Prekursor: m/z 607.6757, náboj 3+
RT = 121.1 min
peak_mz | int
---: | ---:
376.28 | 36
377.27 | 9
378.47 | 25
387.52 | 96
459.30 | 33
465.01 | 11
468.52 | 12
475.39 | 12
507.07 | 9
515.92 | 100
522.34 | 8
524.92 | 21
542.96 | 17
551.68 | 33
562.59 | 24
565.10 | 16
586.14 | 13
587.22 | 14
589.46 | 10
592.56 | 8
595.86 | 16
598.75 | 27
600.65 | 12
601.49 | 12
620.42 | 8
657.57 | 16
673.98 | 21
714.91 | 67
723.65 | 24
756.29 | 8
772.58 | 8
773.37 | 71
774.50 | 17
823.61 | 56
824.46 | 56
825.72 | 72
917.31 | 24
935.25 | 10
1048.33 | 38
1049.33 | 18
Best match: [TMT6plex]-NDFIESLPNSVK[TMT6plex]
Est. probability: 99%
Mods: a TMT 6/10/11-plex tag on the N-terminus and a TMT 6/10/11-plex tag on K12; Calculated monoisotopic mass: 1820.0086 Da; Precursor error: -1.8 ppm; Share of listed intensity explained: 55%; Protein match: Nucleosome assembly protein 1-like 5 (NAP1L5, Q96NT1); Location: 67-78; Residues whose order the peaks leave open: N1-D2, F3-I4, E5-S6, P8-N9
Labelled peaks: y1 = 376.28 | y1 isotope = 377.27 | y5 2+ = 387.52 | b2 = 459.30 | b6 2+ = 468.52 | y2 = 475.39 | b7-H2O 2+ = 515.92 | b7 2+ = 524.92 | y8-H2O 2+ = 542.96 | y8 2+ = 551.68 | y3 = 562.59 | b10 2+ = 673.98 | b11 2+ = 723.65 | y5-NH3 = 756.29 | y5 = 773.37 | y5 isotope = 774.50 | b7 = 1048.33 | b7 isotope = 1049.33

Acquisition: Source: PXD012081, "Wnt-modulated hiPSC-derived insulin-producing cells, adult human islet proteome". The sample was sourced from Homo sapiens. Conditions of this sample: run type: fraction series; material: hiPSC-derived pancreatic endocrine cells and adult pancreatic islets (mixed in TMT pool); extract: basic pH reversed-phase peptide fraction. The proteins underwent trypsin digestion. MS/MS on Orbitrap Fusion, fragmentation by CID. Fragment masses are of low resolution, good to about 0.5 m/z.